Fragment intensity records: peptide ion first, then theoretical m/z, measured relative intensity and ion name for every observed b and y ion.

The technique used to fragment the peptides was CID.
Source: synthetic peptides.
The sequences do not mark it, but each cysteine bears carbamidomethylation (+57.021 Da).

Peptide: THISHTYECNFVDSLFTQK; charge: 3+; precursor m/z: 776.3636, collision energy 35
239.114(0.03) "b2"
262.147(0.01) "y4++"
275.171(0.03) "y2"
288.648(0.03) "b5++"
339.172(0.01) "b6++"
352.198(0.03) "b3"
376.219(0.17) "y3"
419.719(0.01) "y7++"
420.704(0.07) "b7++"
439.230(0.03) "b4"
469.253(0.01) "y8++"
485.225(0.07) "b8++"
523.287(0.19) "y4"
542.787(0.04) "y9++"
565.240(0.17) "b9++"
576.289(0.04) "b5"
599.809(0.03) "y10++"
622.262(0.33) "b10++"
636.372(0.13) "y5"
677.337(0.10) "b6"
679.824(0.03) "y11++"
695.796(0.94) "b11++"
723.404(0.40) "y6"
744.345(0.53) "y12++"
745.330(1.00) "b12++"
802.844(0.26) "b13++"
825.877(0.01) "y13++"
838.430(0.97) "y7"
840.400(0.14) "b7"
846.360(0.14) "b14++"
902.902(0.19) "b15++"
937.499(0.81) "y8"
944.930(0.06) "y15++"
969.442(0.13) "b8"
976.436(0.39) "b16++"
988.446(0.10) "y16++"
1026.960(0.20) "b17++"
1044.988(0.30) "y17++"
1084.567(0.09) "y9"
1090.989(0.13) "b18++"
1113.518(0.01) "y18++"
1129.473(0.07) "b9"
1198.610(0.06) "y10"
1243.516(0.04) "b10"
1358.641(0.03) "y11"
1390.584(0.03) "b11"
1487.683(0.01) "y12"
1489.653(0.01) "b12"

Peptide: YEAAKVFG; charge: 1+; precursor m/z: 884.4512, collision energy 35
293.113(0.05) "b2"
364.150(0.11) "b3"
435.187(0.17) "b4"
450.271(0.04) "y4"
521.308(0.03) "y5"
563.282(0.20) "b5"
592.345(0.06) "y6"
662.351(1.00) "b6"
809.419(0.53) "b7"

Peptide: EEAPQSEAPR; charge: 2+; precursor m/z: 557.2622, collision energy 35
175.119(0.04) "y1"
259.092(0.07) "b2"
272.172(0.43) "y2"
330.130(0.06) "b3"
343.209(0.52) "y3"
344.175(0.07) "y6++"
392.701(1.00) "y7++"
427.182(0.02) "b4"
428.220(0.24) "y8++"
472.251(0.16) "y4"
492.741(0.09) "y9++"
642.273(0.04) "b6"
687.342(0.03) "y6"
771.316(0.06) "b7"
784.395(0.31) "y7"
842.353(0.07) "b8"
855.432(0.09) "y8"
939.405(0.03) "b9"

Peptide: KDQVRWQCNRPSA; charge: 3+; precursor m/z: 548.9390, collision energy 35
244.129(0.03) "b2"
274.140(0.04) "y3"
407.222(0.02) "b6++"
430.241(0.02) "y4"
471.256(0.02) "b4"
587.780(0.21) "y9++"
627.357(0.01) "b5"
637.315(0.17) "y10++"
686.339(0.04) "b10++"
701.344(0.65) "y11++"
704.314(0.09) "y6"
758.857(1.00) "y12++"
778.381(0.03) "b12++"
813.437(0.01) "b6"
832.373(0.02) "y7"
1018.452(0.03) "y8"

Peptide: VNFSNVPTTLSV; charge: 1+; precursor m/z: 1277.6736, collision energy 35
562.262(0.04) "b5"
617.350(1.00) "y6"
661.330(0.12) "b6"
716.419(0.07) "y7"
758.383(0.02) "b7"
830.462(0.03) "y8"
859.431(0.04) "b8"
917.494(0.03) "y9"
960.479(0.11) "b9"
1064.562(0.07) "y10"
1073.563(0.83) "b10"
1160.595(0.33) "b11"
1178.605(0.05) "y11"

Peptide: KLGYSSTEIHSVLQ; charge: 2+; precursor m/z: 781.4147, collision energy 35
242.186(0.01) "b2"
260.160(0.05) "y2"
359.229(0.02) "y3"
446.261(0.03) "y4"
462.271(0.03) "b4"
549.303(0.05) "b5"
550.783(0.01) "y10++"
558.788(0.08) "b10++"
583.320(0.09) "y5"
602.304(0.16) "b11++"
632.314(0.02) "y11++"
636.335(0.05) "b6"
651.838(0.35) "b12++"
660.825(0.01) "y12++"
696.404(0.08) "y6"
708.380(1.00) "b13++"
717.367(0.08) "y13++"
737.383(0.08) "b7"
825.446(0.02) "y7"
866.425(0.07) "b8"
926.494(0.03) "y8"
979.509(0.11) "b9"
1013.526(0.03) "y9"
1100.558(0.06) "y10"
1116.568(0.11) "b10"
1203.600(0.06) "b11"
1263.622(0.02) "y11"
1302.669(0.11) "b12"
1320.643(0.05) "y12"
1415.753(0.10) "b13"
1433.727(0.03) "y13"

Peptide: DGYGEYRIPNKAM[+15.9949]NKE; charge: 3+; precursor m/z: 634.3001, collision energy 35
276.155(0.01) "y2"
336.119(0.03) "b3"
368.687(0.01) "y6++"
390.198(0.01) "y3"
393.140(0.02) "b4"
421.177(0.01) "b7++"
474.234(0.08) "y8++"
522.183(0.03) "b5"
526.246(0.01) "b9++"
530.776(0.02) "y9++"
537.234(0.02) "y4"
608.271(0.13) "y5"
682.833(0.03) "b12++"
690.359(0.30) "y11++"
736.366(0.02) "y6"
754.880(0.13) "y12++"
756.351(0.04) "b13++"
783.391(1.00) "y13++"
813.372(0.04) "b14++"
841.348(0.03) "b7"
850.409(0.02) "y7"
864.922(0.12) "y14++"
877.420(0.18) "b15++"
893.433(0.01) "y15++"
947.461(0.06) "y8"
954.432(0.07) "b8"

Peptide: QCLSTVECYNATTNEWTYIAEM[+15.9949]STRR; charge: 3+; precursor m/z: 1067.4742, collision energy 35
402.181(0.01) "b3"
571.785(0.03) "y9++"
590.260(0.01) "b5"
715.348(0.03) "y11++"
779.870(0.02) "y12++"
795.378(0.01) "y6"
818.371(0.02) "b7"
836.891(0.03) "y13++"
887.415(0.09) "y14++"
937.939(0.08) "y15++"
973.457(0.11) "y16++"
978.402(0.01) "b8"
1030.479(0.28) "y17++"
1112.010(0.21) "y18++"
1141.465(0.01) "b9"
1192.026(0.40) "y19++"
1256.547(1.00) "y20++"
1306.081(0.27) "y21++"
1356.605(0.17) "y22++"
1400.121(0.26) "y23++"
1456.663(0.20) "y24++"

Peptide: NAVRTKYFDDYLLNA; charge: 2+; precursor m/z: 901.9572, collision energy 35
285.156(0.02) "b3"
317.182(0.02) "y3"
417.235(0.01) "b7++"
430.266(0.07) "y4"
441.257(0.12) "b4"
490.769(0.01) "b8++"
542.305(0.07) "b5"
548.283(0.02) "b9++"
593.329(0.08) "y5"
605.796(0.05) "b10++"
631.309(0.04) "y10++"
670.399(0.25) "b6"
681.832(0.07) "y11++"
687.328(0.10) "b11++"
708.356(0.06) "y6"
743.870(0.31) "b12++"
759.883(0.05) "y12++"
800.412(0.70) "b13++"
809.417(0.07) "y13++"
823.383(0.03) "y7"
833.463(0.18) "b7"
844.936(0.06) "y14++"
857.433(1.00) "b14++"
970.452(0.03) "y8"
980.531(0.18) "b8"
1095.558(0.34) "b9"
1133.515(0.05) "y9"
1210.585(0.37) "b10"
1261.610(0.02) "y10"
1362.658(0.02) "y11"
1373.648(0.12) "b11"
1486.733(0.15) "b12"
1518.759(0.02) "y12"
1599.817(0.09) "b13"

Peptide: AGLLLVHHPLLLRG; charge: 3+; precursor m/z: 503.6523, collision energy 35
242.150(0.19) "b3"
334.726(0.36) "y6++"
345.224(0.03) "y3"
355.234(0.10) "b4"
403.256(0.16) "y7++"
421.256(0.04) "b8++"
458.309(0.14) "y4"
468.318(0.10) "b5"
469.782(0.02) "b9++"
471.785(0.44) "y8++"
521.319(0.40) "y9++"
526.324(0.02) "b10++"
567.386(0.03) "b6"
571.393(0.05) "y5"
577.861(0.78) "y10++"
634.404(1.00) "y11++"
639.408(0.01) "b12++"
668.445(0.29) "y6"
690.946(0.15) "y12++"
704.445(0.04) "b7"
719.456(0.13) "y13++"
805.504(0.13) "y7"
841.504(0.14) "b8"
942.563(0.02) "y8"